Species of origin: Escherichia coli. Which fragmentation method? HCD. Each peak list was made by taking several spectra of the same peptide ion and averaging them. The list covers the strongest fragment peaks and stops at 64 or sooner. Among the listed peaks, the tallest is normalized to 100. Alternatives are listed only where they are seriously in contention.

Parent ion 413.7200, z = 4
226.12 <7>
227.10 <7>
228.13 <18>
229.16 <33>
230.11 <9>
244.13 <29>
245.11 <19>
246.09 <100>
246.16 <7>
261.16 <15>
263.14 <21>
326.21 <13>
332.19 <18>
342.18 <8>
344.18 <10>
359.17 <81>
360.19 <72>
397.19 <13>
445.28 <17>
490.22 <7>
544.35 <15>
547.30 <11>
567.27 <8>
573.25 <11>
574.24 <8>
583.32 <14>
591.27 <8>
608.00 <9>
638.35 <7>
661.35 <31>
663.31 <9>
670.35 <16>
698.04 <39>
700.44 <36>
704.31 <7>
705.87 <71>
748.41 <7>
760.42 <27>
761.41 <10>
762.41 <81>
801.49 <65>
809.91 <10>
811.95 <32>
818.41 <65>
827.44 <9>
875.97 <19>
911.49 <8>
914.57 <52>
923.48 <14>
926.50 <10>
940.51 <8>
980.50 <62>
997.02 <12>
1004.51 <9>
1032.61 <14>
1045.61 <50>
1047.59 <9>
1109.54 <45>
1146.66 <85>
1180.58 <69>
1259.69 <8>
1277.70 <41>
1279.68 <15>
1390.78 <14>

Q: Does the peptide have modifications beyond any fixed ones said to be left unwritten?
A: Yes, specifically oxidation on M6.

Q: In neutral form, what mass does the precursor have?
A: Taking the proton mass 1.00728 off the m/z and then multiplying by 4 gives 1650.851 Da.

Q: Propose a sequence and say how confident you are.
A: MNLMTM[+15.9949]ITGVVLAGGK
How sure: 95%

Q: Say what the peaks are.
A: 246.09: b2 | 359.17: b3 | 801.49: y9 | 914.57: y10 | 700.44: y8 | 244.13: y3-NH3 | 332.19: y4 | 445.28: y5 | 544.35: y6 | 261.16: y3 | 573.25: b5-H2O | 591.27: b5 | 574.24: b5-NH3 | 490.22: b4

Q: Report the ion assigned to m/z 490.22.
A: That peak, m/z 490.22, is b4: the first 4 residues (MNLM), charge 1+.

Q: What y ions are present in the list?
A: y3, y4, y5, y6, y8, y9 and y10.

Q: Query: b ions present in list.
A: b2, b3, b4 and b5.